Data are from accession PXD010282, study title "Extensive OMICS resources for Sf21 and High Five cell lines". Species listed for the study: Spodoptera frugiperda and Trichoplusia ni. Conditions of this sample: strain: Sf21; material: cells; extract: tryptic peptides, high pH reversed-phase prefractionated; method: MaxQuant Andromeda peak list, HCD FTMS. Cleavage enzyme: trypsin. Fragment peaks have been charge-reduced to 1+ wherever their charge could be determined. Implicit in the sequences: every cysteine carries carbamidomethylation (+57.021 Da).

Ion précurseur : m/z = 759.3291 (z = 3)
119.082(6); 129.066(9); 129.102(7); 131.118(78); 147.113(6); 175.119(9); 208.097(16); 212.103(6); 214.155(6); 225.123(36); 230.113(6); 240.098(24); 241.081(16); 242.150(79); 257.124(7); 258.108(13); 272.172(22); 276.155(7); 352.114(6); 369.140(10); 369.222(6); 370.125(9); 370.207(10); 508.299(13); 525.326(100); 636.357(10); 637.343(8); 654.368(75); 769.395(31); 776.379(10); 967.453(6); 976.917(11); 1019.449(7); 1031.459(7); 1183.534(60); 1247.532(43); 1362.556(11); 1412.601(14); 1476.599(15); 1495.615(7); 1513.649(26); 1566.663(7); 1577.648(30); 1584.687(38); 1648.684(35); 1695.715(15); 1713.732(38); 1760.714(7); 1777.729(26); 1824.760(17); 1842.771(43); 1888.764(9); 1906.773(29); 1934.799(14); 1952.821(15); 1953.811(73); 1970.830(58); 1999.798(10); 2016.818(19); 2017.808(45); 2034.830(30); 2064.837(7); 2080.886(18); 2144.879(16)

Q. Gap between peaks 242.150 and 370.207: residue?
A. Between the peaks lies a gap of 128.057, matching glutamine (Q), for which the residue mass is 128.059.

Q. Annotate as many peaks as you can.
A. y1 at 175.12 | a2 at 214.16 | b2-NH3 at 225.12 | int QE-CO at 230.11 | int QE-H2O at 240.10 | b2 at 242.15 | int QQ at 257.12 | int QE at 258.11 | y2 at 272.17 | b3 at 370.21 | y4-NH3 at 508.30 | y4 at 525.33 | y5-H2O at 636.36 | y5-NH3 at 637.34 | y5 at 654.37 | y6 at 769.40 | y8-CH4SO at 967.45 | y8 at 1031.46 | y10-CH4SO at 1183.53 | y10 at 1247.53 | y11 at 1362.56 | y12-CH4SO at 1412.60 | y12 at 1476.60 | y13-CH4SO at 1513.65 | y13 at 1577.65 | y14-CH4SO at 1584.69 | y14 at 1648.68 | y15-CH4SO at 1713.73 | y15-NH3 at 1760.71 | y15 at 1777.73 | y16-CH4SO at 1842.77 | y16-H2O at 1888.76 | y16 at 1906.77 | y17-CH4SO at 1970.83 | y17-H2O at 2016.82 | y17-NH3 at 2017.81 | y17 at 2034.83 | y18-H2O at 2144.88

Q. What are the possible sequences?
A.
1. LQQEEATNDSEM(ox)DDEPRPR (prob. 0.99)

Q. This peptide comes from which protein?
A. RNA polymerase II subunit A C-terminal domain phosphatase (LOC118265705, A0A2H1VB77, Spodoptera frugiperda), residues 642 to 660.

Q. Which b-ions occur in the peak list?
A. b2 and b3.

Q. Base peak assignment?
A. mz=525.326; ion=y4; description=the last 4 residues (PRPR), charge 1+

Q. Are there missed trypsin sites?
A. None.